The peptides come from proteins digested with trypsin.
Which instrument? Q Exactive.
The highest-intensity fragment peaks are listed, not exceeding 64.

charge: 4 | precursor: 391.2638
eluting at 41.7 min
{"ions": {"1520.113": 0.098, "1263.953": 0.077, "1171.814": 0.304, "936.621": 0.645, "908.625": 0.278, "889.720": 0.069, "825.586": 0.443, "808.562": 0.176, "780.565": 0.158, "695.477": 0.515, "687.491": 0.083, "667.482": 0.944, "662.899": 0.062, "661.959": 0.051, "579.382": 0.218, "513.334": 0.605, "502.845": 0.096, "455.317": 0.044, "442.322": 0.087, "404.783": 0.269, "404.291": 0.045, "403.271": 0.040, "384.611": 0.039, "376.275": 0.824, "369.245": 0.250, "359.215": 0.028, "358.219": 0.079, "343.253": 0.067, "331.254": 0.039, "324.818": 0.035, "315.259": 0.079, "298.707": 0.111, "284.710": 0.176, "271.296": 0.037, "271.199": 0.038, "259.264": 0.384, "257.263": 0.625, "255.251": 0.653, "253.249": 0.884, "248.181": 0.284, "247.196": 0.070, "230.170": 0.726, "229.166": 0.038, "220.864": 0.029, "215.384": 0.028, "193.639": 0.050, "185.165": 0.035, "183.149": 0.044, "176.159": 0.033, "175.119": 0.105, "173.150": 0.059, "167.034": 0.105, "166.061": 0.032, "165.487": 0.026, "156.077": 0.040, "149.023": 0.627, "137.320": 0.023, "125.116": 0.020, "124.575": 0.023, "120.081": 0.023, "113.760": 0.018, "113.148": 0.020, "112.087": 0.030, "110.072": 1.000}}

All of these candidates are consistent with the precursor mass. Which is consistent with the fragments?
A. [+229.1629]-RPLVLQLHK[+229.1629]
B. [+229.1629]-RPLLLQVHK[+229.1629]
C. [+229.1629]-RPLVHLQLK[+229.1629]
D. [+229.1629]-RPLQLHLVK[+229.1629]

Result: A, [+229.1629]-RPLVLQLHK[+229.1629]. Per candidate, the matched b and y ions number 8 for A, 4 for B, 4 for C and 3 for D.

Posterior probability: 0.99
Peaks accounted for:
Imm-H: 110.07
Imm-R-NH3: 112.09
b(1)++: 193.64
cleaved tag: 230.17
b(3)++: 298.71
y(1): 376.28
b(5)++: 404.78
y(2): 513.33
b(3)-NH3: 579.38
a(4): 667.48
b(4): 695.48
a(5): 780.57
b(5): 808.56
a(6): 908.63
b(6): 936.62